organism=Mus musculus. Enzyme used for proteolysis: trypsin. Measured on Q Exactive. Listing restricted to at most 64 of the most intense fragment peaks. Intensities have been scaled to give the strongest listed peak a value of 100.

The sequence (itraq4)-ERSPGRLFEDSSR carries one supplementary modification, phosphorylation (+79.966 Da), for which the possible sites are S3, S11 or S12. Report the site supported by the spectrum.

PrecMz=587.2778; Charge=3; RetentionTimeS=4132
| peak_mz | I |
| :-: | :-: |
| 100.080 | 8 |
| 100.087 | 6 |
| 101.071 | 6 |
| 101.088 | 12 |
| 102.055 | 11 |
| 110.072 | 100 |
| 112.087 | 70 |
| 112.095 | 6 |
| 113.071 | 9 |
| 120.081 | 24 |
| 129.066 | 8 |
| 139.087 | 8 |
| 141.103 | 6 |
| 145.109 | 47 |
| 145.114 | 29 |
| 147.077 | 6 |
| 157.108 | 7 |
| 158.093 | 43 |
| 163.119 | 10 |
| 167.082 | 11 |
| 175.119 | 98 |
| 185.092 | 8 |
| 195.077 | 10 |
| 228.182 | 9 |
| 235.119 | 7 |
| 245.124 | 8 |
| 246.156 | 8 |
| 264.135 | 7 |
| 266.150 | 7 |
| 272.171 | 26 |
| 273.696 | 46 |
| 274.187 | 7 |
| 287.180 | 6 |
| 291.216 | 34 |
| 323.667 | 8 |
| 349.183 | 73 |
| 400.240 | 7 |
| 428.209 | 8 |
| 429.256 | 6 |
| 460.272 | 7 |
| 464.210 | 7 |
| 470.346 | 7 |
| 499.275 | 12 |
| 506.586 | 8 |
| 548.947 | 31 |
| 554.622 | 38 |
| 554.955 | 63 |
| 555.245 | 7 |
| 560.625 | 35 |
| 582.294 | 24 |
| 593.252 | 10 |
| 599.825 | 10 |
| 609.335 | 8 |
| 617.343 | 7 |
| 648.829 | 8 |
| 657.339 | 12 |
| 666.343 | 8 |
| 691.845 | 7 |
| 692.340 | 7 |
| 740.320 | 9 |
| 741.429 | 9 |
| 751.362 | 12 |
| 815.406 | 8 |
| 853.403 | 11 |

Site assignment: S3 ((itraq4)-ERS(ph)PGRLFEDSSR). y3 at 349.183, y10(2+) at 582.294 and y7 at 853.403 can be explained by S3 but not by S11. Putting the modification on S3 matches y3 at 349.183, y10(2+) at 582.294 and y7 at 853.403; putting it on S12 does not.

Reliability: 99%
Ions assigned: 175.119 -> y1; 349.183 -> y3; 112.087 -> immonium R-NH3; 554.955 -> prec-H3PO4(3+)+i; 145.109 -> tag ion; 158.093 -> y1-NH3; 554.622 -> prec-H3PO4(3+); 582.294 -> y10(2+); 120.081 -> immonium F; 499.275 -> b3-H3PO4; 657.339 -> b10-H3PO4(2+); 102.055 -> immonium E; 853.403 -> y7; 599.825 -> b9-H3PO4(2+); 593.252 -> y5; 740.320 -> y6; 246.156 -> a1; 245.124 -> y2-NH3; 157.108 -> y1-H2O; 464.210 -> y4